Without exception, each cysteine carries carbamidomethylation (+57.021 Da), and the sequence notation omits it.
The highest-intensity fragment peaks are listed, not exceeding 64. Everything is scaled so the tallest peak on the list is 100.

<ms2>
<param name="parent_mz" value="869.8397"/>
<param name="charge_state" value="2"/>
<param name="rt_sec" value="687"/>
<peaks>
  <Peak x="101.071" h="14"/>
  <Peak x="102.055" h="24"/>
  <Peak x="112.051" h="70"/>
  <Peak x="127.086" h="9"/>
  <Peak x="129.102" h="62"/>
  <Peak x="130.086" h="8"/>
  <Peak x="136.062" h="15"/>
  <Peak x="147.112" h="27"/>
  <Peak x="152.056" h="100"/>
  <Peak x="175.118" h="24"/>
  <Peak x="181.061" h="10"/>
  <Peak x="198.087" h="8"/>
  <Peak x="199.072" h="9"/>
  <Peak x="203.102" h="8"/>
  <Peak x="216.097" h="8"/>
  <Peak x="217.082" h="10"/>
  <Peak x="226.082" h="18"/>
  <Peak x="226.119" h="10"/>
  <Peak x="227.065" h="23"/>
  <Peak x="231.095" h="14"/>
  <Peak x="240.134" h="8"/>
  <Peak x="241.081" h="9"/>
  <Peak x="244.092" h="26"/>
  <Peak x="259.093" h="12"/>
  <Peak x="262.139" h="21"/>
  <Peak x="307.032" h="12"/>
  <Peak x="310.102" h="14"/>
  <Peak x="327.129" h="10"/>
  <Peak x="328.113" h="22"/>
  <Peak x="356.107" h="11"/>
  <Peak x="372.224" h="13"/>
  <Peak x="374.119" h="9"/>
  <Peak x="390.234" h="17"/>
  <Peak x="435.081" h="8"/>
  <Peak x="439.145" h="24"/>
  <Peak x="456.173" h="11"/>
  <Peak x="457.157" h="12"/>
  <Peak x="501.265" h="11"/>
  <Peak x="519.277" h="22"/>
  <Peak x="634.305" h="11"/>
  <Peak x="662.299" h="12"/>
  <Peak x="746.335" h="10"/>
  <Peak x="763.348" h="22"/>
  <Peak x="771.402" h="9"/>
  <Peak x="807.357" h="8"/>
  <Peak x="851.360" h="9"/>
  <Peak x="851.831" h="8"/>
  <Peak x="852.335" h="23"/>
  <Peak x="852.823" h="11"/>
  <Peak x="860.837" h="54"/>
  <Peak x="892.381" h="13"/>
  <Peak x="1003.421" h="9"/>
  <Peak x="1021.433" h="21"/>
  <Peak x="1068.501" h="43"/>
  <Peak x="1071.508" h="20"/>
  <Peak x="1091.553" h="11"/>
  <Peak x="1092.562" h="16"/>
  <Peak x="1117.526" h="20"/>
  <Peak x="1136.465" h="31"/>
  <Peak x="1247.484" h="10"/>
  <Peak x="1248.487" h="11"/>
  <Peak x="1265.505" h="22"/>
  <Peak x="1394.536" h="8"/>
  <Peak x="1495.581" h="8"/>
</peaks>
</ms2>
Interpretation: QDTEEDEEEDEKDK
Confidence: confident
Modifications: none
Error: -3.0 ppm
Share of listed intensity explained: 56%
Observed mass: 1737.665 Da
Peak assignments: 101.071 [a1] | 102.055 [Imm-E] | 129.102 [y1-H2O] | 130.086 [y1-NH3] | 147.112 [y1] | 199.072 [internal-DT-H2O] | 203.102 [internal-TE-CO] | 216.097 [a2] | 217.082 [internal-DT] | 226.082 [b2-H2O] | 227.065 [b2-NH3] | 231.095 [internal-TE] | 241.081 [internal-EE-H2O] | 244.092 [b2] | 259.093 [internal-EE] | 262.139 [y2] | 327.129 [b3-H2O] | 328.113 [b3-NH3] | 356.107 [internal-EED-H2O] | 372.224 [y3-H2O] | 374.119 [internal-EED] | 390.234 [y3] | 456.173 [b4-H2O] | 457.157 [b4-NH3] | 501.265 [y4-H2O] | 519.277 [y4] | 634.305 [y5] | 763.348 [y6] | 860.837 [parent-H2O++] | 892.381 [y7] | 1003.421 [y8-H2O] | 1021.433 [y8] | 1136.465 [y9] | 1247.484 [y10-H2O] | 1248.487 [y10-NH3] | 1265.505 [y10] | 1394.536 [y11] | 1495.581 [y12]

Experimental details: The material is from Homo sapiens. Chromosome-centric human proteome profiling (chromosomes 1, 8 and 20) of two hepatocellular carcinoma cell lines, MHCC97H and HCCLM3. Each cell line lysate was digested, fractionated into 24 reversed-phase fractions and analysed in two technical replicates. The sample: run type: fraction series; strain: HCCLM3; material: cells; health: hepatocellular carcinoma; method: Q Exactive, data-dependent LC-MS/MS. The method of fragmentation was HCD.